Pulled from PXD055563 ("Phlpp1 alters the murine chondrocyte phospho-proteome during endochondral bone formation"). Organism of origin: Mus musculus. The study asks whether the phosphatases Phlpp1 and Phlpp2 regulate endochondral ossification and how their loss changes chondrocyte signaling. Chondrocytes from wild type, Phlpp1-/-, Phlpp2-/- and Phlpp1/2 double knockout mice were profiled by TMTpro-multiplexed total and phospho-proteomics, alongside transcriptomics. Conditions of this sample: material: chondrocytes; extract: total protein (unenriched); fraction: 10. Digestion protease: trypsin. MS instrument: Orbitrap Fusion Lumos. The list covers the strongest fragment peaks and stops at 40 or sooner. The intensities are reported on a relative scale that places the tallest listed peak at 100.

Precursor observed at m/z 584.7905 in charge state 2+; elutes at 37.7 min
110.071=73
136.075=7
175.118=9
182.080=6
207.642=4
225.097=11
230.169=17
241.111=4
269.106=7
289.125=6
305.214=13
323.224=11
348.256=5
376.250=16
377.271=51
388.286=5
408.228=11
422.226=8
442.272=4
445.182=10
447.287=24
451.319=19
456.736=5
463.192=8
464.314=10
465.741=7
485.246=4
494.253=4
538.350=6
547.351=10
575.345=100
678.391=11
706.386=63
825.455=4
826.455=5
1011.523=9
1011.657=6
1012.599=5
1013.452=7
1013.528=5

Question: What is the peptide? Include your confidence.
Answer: (+304.21)-AAQMHSGY [secure, 99%]

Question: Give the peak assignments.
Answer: {"110.071": "immonium H", "136.075": "immonium Y", "182.080": "y1", "225.097": "internal HS", "241.111": "internal MH-CO", "269.106": "internal MH", "305.214": "cleaved tag", "348.256": "a1", "376.250": "b1", "422.226": "b5 2+", "445.182": "y4-H2O", "447.287": "b2", "456.736": "b6-H2O 2+", "463.192": "y4", "465.741": "b6 2+", "485.246": "b7-H2O 2+", "494.253": "b7 2+", "547.351": "a3", "575.345": "b3", "678.391": "a4", "706.386": "b4"}

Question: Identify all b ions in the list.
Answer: b1, b2, b3, b4, b5, b6 and b7.

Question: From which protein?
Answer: RNA-binding protein 14 (Rbm14, Q8C2Q3), residues 658 to 665.